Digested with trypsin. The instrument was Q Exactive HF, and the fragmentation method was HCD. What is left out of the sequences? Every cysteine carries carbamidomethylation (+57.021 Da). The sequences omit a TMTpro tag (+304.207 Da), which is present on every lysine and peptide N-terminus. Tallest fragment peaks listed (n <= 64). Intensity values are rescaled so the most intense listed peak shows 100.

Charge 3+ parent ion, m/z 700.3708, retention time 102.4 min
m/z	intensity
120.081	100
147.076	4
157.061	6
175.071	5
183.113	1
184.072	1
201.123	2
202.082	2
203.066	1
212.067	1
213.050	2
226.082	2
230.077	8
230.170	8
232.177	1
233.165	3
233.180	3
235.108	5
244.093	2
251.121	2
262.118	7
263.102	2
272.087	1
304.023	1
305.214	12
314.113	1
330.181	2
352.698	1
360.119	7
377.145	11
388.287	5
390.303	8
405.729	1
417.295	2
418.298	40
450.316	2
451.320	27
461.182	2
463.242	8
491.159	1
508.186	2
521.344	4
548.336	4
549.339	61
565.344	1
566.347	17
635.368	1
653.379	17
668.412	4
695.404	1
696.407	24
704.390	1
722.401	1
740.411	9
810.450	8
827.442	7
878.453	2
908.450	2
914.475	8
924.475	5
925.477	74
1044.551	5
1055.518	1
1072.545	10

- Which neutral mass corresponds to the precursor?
  Subtract 1.00728 from the m/z and multiply the result by 3: 2098.091 Da.

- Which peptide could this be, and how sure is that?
  LMFNDFLSSSSDK
How sure: secure

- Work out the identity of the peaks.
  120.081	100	imm. F
147.076	4	int SS-CO
157.061	6	int SS-H2O
175.071	5	int SS
183.113	1	int LS-H2O
184.072	1	none
201.123	2	int LS
202.082	2	int ND-CO
203.066	1	int SD
212.067	1	none
213.050	2	none
226.082	2	none
230.077	8	int ND
230.170	8	none
232.177	1	none
233.165	3	none
233.180	3	none
235.108	5	int DF-CO
244.093	2	none
251.121	2	none
262.118	7	int FN
263.102	2	int DF
272.087	1	none
304.023	1	none
305.214	12	tag ion
314.113	1	none
330.181	2	none
352.698	1	none
360.119	7	none
377.145	11	int FND
388.287	5	none
390.303	8	a1
405.729	1	none
417.295	2	none
418.298	40	b1
450.316	2	none
451.320	27	y1
461.182	2	none
463.242	8	none
491.159	1	none
508.186	2	int MFND
521.344	4	a2
548.336	4	y2-H2O
549.339	61	b2
565.344	1	none
566.347	17	y2
635.368	1	y3-H2O
653.379	17	y3
668.412	4	a3
695.404	1	none
696.407	24	b3
704.390	1	none
722.401	1	y4-H2O
740.411	9	y4
810.450	8	b4
827.442	7	y5
878.453	2	none
908.450	2	b5-NH3
914.475	8	y6
924.475	5	none
925.477	74	b5
1044.551	5	a6
1055.518	1	b6-NH3
1072.545	10	b6

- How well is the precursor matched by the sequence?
  The mass error is +0.2 ppm, as the calculated m/z is 700.3707.

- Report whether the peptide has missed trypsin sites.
  Missed sites: 0.